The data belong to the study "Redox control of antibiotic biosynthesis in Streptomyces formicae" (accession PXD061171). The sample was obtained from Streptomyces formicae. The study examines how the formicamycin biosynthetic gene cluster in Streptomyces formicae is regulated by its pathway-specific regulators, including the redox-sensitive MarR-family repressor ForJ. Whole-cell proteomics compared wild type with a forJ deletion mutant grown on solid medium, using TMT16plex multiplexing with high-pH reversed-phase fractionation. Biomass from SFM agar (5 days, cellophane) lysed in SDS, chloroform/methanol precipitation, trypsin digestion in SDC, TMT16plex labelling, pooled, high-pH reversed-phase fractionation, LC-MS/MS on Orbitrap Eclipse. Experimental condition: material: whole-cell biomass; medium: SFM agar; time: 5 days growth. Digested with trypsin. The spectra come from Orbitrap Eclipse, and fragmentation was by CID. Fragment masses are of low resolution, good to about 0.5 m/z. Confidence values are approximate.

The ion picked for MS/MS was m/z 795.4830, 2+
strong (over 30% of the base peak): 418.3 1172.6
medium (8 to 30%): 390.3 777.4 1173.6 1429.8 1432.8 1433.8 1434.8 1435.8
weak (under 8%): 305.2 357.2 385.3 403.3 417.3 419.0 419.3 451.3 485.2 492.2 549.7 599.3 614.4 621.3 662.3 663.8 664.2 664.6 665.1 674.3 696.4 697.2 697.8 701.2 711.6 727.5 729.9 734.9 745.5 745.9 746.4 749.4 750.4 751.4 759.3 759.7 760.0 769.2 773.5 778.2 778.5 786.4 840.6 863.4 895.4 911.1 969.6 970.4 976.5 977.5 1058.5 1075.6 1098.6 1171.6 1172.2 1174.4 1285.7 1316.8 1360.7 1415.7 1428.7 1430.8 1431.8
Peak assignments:
- 492.2: y4
- 621.3: y5
- 750.4: y6
- 863.4: y7
- 976.5: y8
- 1172.6: y10
- 418.3: b1
- 614.4: b3
- 727.5: b4
- 840.6: b5
- 969.6: b6
- 1098.6: b7
- 1316.8: b9
- 1415.7: b10
- 390.3: a1
- 786.4: prec-H2O 2+
- 977.5: y8 isotope
- 1173.6: y10 isotope
Top candidate: (tmtpro)-LPVLLEEFAVR
Estimated confidence: 99%
Other contenders: -
Mods: a TMTpro tag on the N-terminus
Monoisotopic mass: 1588.9513 Da
Bonds covered: 8 of 10
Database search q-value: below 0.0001
Protein: 5-oxoprolinase (KY5_1131c, A0A291Q354)
Protein positions: 1110-1120